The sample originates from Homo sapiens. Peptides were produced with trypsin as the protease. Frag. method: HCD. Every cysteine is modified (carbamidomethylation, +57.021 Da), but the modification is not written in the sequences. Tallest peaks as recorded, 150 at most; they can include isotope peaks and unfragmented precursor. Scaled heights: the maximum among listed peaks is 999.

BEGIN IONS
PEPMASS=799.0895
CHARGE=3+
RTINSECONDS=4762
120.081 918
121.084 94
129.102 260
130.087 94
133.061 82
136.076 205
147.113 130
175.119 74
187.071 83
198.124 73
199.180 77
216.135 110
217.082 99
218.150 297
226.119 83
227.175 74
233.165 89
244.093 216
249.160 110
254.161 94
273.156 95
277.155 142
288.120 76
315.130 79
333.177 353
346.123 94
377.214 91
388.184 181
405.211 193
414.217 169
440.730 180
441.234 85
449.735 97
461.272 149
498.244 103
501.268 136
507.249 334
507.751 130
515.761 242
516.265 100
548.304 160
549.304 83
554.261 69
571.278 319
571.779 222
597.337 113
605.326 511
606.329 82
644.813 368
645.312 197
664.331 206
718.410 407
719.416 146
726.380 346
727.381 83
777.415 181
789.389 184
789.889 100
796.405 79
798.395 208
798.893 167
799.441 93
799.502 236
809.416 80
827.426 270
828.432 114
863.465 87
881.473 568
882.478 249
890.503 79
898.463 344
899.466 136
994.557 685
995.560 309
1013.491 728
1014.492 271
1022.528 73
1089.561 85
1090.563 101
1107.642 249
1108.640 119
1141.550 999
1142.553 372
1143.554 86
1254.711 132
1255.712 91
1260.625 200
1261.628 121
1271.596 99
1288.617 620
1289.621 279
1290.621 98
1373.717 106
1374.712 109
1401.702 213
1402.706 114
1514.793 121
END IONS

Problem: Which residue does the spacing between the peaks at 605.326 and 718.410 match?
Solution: Measured gap 113.084 versus residue mass 113.084: a match to leucine or isoleucine (L/I).

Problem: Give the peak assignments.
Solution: 147.113 y1 +K; 218.150 y2 +A; 333.177 y3 +N[+0.9840]; 461.272 y4 +K; 548.304 y5 +S; 605.326 y6 +G; 718.410 y7 +L; 881.473 y8 +Y; 994.557 y9 +L; 1107.642 y10 +I; 1254.711 y11 +F; 254.161 b2 +RP; 597.337 b5 +ELT; 726.380 b6 +E; 827.426 b7 +T; 414.217 b7^2+; 898.463 b8 +A; 449.735 b8^2+; 1013.491 b9 +D; 507.249 b9^2+; 1141.550 b10 +Q; 571.278 b10^2+; 1288.617 b11 +F; 644.813 b11^2+; 1401.702 b12 +I; 1514.793 b13 +L; 1089.561 b19^2+; 129.102 y1-H2O; 130.087 y1-NH3; 863.465 y8-H2O; 809.416 b7-H2O; 405.211 b7-H2O^2+; 440.730 b8-H2O^2+; 498.244 b9-H2O^2+; 1271.596 b11-NH3; 1260.625 a11; 187.071 int(AD); 198.124 int(SK-H2O); 199.180 int(IL-CO); 216.135 int(SK); 227.175 int(IL); 244.093 int(DQ); 249.160 int(LY-CO); 273.156 int(GSK); 277.155 int(LY); 288.120 int(TAD); 315.130 int(ADQ); 388.184 int(GSKN[+0.9840]); 441.234 int(PELT); 120.081 imm F; 136.076 imm Y; 121.084 imm F isotope; 507.751 b9^2+ isotope; 549.304 y5 isotope; 571.779 b10^2+ isotope; 606.329 y6 isotope; 645.312 b11^2+ isotope; 719.416 y7 isotope; 727.381 b6 isotope; 828.432 b7 isotope; 882.478 y8 isotope; 899.466 b8 isotope; 995.560 y9 isotope; 1014.492 b9 isotope; 1108.640 y10 isotope; 1142.553 b10 isotope; 1143.554 b10 2nd isotope; 1255.712 y11 isotope; 1261.628 a11 isotope; 1289.621 b11 isotope; 1290.621 b11 2nd isotope; 1402.706 b12 isotope

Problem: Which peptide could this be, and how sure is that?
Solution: RPELTETADQFILYLGSKN[+0.9840]AK (near certain)

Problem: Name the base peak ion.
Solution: m/z: 1141.550 | Ion: b10 | Description: the first 10 residues (RPELTETADQ), charge 1+

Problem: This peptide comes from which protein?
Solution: Laminin subunit alpha-4 (LAMA4, Q16363), residues 871 to 891.